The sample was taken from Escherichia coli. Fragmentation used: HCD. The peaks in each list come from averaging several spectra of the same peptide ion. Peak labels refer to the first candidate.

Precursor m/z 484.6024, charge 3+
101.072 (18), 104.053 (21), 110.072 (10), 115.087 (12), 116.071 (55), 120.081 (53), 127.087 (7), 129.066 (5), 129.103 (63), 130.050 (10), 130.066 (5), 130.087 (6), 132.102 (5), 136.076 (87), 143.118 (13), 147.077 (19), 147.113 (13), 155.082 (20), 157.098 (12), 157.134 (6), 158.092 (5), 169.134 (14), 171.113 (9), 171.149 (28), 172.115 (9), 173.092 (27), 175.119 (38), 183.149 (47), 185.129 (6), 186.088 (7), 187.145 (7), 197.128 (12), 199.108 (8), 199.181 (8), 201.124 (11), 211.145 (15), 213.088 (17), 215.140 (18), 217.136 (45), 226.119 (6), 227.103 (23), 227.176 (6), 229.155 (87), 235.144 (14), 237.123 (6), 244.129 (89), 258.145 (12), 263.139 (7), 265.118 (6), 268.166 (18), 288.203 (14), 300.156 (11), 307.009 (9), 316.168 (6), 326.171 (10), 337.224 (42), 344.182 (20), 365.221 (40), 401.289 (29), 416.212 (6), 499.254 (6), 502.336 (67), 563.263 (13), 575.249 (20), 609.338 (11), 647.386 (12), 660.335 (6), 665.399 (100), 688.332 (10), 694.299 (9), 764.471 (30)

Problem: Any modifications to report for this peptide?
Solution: Negative.

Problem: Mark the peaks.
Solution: y1 (175.119), y2 (288.203), y3 (401.289), y4 (502.336), y5 (665.399), y6 (764.471), b3 (316.168), b6 (575.249), b7 (688.332), y1-NH3 (158.092), y5-H2O (647.386), a2 (217.136), a7 (660.335), internal-SGI (258.145), internal-LAD (300.156), Imm-M (104.053), Imm-Y (136.076)

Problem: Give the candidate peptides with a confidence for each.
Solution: MLADSGIVYTLLR
Confidence: high, 99%

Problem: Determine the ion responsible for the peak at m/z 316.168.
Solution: m/z 316.168 = b3; the first 3 residues (MLA), charge 1+.

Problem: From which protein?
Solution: Quinone oxidoreductase 2 (qorB, P39315), residues 124 to 136.

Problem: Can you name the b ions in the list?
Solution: b3, b6 and b7.